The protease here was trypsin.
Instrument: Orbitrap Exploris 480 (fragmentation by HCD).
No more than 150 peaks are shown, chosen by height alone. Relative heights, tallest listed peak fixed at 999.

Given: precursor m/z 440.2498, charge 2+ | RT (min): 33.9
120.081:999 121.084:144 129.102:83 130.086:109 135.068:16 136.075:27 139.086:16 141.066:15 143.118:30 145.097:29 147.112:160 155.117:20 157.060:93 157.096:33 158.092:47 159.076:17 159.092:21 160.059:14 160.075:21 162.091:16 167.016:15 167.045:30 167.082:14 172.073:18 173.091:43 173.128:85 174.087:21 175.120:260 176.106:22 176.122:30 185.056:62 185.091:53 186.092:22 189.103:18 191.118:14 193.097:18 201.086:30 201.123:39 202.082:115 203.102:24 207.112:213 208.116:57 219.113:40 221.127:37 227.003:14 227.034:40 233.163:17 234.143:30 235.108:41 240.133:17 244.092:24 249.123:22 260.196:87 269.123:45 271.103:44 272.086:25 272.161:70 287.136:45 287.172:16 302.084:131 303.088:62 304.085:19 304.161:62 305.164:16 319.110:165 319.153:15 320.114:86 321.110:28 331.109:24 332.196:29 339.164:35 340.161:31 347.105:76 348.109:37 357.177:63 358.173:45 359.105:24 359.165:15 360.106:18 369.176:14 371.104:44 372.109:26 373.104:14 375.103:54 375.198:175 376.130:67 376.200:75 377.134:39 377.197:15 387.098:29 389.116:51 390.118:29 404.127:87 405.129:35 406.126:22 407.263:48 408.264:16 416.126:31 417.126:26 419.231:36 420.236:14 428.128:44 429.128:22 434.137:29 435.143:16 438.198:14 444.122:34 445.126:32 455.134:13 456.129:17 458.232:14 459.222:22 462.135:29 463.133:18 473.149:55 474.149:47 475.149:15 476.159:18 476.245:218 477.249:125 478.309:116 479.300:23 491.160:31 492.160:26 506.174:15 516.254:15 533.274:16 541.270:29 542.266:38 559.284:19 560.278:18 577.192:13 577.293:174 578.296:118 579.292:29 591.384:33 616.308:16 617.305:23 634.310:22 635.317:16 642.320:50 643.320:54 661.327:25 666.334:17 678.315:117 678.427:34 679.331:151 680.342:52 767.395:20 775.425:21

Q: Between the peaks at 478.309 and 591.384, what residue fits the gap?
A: Gap 113.075: leucine or isoleucine (L/I), residue mass 113.084.

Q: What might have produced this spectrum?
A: SNSLAFIK
Estimated probability: 99%

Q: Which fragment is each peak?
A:
mz,ion
120.081,Imm-F
147.112,y1
121.084,Imm-F iso1
478.309,y4
202.082,b2
130.086,y1-NH3
260.196,y2
129.102,y1-H2O
272.161,internal SLA
185.056,b2-NH3
407.263,y3
271.103,b3-H2O
419.231,internal SLAF
591.384,y5
332.196,internal LAF
272.086,b3-NH3
174.087,a2
775.425,y7-NH3
408.264,y3 iso1
420.236,internal SLAF iso1

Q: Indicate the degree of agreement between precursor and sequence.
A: Against the calculated m/z of 440.2504, the error is -1.3 ppm.

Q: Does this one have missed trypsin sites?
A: Count: 0.